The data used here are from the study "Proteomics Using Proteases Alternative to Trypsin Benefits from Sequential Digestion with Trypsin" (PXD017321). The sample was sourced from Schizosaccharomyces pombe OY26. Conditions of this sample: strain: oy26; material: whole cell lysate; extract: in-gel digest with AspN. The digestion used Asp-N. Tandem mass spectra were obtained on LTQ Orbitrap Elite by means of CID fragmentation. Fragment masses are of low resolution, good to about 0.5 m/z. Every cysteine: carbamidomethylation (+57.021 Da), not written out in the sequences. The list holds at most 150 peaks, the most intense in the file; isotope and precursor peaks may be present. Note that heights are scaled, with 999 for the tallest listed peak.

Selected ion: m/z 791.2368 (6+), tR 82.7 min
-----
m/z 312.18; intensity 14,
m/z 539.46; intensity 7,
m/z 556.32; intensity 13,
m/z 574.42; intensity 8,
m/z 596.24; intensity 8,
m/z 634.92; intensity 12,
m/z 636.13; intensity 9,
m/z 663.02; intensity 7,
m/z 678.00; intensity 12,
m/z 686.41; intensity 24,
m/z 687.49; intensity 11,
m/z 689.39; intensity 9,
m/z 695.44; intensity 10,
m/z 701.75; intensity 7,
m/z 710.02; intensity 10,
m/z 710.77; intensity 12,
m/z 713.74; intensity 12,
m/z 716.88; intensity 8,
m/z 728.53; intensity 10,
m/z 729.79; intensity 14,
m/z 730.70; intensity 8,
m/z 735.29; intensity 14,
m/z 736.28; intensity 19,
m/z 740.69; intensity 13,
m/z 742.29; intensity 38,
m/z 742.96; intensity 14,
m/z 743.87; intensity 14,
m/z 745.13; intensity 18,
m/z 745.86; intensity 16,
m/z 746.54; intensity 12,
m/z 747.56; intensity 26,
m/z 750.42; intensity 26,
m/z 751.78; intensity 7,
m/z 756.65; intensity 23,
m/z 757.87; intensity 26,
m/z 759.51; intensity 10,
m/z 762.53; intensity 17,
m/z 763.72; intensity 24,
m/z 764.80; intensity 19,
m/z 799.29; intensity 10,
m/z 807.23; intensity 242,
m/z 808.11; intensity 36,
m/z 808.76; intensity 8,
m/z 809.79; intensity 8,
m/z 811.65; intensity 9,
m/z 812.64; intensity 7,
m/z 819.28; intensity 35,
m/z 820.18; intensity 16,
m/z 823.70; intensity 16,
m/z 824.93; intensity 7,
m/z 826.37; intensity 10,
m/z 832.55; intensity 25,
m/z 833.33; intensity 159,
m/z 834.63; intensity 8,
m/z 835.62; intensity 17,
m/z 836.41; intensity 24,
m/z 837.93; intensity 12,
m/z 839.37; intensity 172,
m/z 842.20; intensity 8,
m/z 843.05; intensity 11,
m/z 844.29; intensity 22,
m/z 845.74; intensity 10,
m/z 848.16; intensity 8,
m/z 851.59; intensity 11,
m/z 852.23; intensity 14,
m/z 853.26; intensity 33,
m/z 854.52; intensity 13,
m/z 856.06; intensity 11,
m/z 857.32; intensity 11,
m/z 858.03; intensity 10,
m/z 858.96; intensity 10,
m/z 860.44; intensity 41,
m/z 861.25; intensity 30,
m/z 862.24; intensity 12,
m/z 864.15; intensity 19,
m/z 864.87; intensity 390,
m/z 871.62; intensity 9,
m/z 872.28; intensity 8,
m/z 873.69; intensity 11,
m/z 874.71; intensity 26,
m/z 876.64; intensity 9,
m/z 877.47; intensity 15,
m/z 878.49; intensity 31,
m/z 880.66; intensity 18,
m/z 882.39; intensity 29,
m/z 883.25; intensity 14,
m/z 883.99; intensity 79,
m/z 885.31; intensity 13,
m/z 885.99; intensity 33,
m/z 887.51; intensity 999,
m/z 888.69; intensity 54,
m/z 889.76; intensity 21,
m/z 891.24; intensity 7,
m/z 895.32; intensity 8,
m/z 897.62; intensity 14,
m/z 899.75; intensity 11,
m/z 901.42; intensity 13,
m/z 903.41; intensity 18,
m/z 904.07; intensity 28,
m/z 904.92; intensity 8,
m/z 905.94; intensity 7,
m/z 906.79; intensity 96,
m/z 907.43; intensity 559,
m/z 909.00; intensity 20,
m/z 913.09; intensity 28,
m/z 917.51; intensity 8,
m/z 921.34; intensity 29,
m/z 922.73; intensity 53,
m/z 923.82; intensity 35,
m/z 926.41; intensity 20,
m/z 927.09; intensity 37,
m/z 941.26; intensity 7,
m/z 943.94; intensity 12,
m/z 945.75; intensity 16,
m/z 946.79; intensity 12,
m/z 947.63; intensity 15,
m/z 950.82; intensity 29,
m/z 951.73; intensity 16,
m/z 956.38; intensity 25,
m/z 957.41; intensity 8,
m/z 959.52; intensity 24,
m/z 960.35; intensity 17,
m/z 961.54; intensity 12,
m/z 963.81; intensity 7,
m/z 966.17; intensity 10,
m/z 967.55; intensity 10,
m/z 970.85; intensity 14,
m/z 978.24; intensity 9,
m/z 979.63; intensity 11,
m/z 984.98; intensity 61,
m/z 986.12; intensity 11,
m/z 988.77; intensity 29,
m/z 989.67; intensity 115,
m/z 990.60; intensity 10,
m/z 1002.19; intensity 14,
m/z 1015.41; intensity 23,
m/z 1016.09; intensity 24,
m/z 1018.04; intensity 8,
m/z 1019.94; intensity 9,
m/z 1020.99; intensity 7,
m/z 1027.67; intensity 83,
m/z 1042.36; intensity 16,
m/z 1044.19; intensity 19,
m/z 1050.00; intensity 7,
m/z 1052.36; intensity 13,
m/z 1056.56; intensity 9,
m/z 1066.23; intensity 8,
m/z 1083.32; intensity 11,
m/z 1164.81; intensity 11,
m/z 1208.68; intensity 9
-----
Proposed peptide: DPVLQVRTFSYPDTHRHRLGANFEQIPVNSPKCPVFNYSR
Probability: 90%
Runners-up: none found
Modifications: only the fixed ones; Molecular formula: C212H321N63O60S; Error: +1.0 ppm; Explained intensity: 7%; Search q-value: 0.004; Source protein: Catalase (cta1, P55306)
Assignments: 686.41 y5 | 687.49 y5 13C | 833.33 y14^2 | 882.39 y7 | 883.25 y7 13C | 989.67 b25^3